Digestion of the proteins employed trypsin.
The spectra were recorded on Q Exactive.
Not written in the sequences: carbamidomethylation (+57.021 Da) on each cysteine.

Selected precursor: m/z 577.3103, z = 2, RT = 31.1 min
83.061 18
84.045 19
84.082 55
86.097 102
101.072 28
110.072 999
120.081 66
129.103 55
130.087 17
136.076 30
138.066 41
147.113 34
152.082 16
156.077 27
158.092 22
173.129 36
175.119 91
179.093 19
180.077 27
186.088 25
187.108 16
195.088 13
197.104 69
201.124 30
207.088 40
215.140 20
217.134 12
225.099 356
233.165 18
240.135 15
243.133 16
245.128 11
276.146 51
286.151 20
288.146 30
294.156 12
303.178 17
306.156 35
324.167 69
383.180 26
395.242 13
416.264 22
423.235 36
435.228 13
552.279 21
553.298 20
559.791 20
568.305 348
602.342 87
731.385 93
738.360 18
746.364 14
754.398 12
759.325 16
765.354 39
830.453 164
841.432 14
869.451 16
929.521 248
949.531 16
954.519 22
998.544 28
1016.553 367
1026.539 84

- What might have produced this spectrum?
  HSVVEWIQR [0.99]

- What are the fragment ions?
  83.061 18 ?
84.045 19 imm E-H2O
84.082 55 ?
86.097 102 imm L/I
101.072 28 imm Q
110.072 999 imm H
120.081 66 ?
129.103 55 ?
130.087 17 ?
136.076 30 ?
138.066 41 ?
147.113 34 ?
152.082 16 ?
156.077 27 ?
158.092 22 y1-NH3
173.129 36 ?
175.119 91 y1
179.093 19 ?
180.077 27 ?
186.088 25 ?
187.108 16 SV internal
195.088 13 ?
197.104 69 a2
201.124 30 ?
207.088 40 b2-H2O
215.140 20 ?
217.134 12 ?
225.099 356 b2
233.165 18 ?
240.135 15 ?
243.133 16 ?
245.128 11 ?
276.146 51 ?
286.151 20 y2-NH3
288.146 30 ?
294.156 12 ?
303.178 17 y2
306.156 35 b3-H2O
324.167 69 b3
383.180 26 ?
395.242 13 a4
416.264 22 y3
423.235 36 b4
435.228 13 ?
552.279 21 b5
553.298 20 ?
559.791 20 ?
568.305 348 parent-H2O(2+)
602.342 87 y4
731.385 93 y5
738.360 18 b6
746.364 14 ?
754.398 12 ?
759.325 16 ?
765.354 39 ?
830.453 164 y6
841.432 14 ?
869.451 16 ?
929.521 248 y7
949.531 16 ?
954.519 22 ?
998.544 28 y8-H2O
1016.553 367 y8
1026.539 84 ?